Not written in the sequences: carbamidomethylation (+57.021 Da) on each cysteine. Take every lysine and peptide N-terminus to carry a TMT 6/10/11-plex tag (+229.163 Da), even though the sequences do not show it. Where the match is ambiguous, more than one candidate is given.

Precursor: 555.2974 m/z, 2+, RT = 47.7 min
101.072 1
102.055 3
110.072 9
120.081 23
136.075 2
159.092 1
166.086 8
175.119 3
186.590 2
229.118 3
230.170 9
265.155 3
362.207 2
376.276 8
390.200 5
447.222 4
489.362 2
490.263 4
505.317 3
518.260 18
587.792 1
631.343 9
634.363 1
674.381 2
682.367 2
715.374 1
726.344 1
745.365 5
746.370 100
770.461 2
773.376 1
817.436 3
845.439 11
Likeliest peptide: CGALDVVF, 99%
Chemical formula: C47[13C]4H81N10[15N]O14S | Calculated monoisotopic mass: 1108.5790 Da | Precursor mass error: +1.1 ppm | Intensity explained: 79% | Backbone bonds with an ion: 7 of 7 | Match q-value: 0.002 | Source protein: Collagen alpha-2(VI) chain (COL6A2, P12110) | Neutral mass: 1108.580 Da | Cleavage: one end was not made by the enzyme | Order not shown by the fragments: none
Fragment matches:
120.081  imm. F
166.086  y1
229.118  internal-LD
230.170  cleaved tag
265.155  y2
362.207  a1
390.200  b1
447.222  b2
490.263  a3
518.260  b3
631.343  b4
746.370  b5
845.439  b6

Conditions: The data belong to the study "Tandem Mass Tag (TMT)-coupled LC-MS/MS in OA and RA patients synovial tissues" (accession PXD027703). The sample originates from Homo sapiens. Sample details: run type: fraction series; material: synovial tissue; mixed groups: rheumatoid arthritis pools and osteoarthritis pools; extract: high pH reversed-phase peptide fraction. The peptides come from proteins digested with trypsin. Peptides were fragmented with HCD and the spectra were recorded on Q Exactive.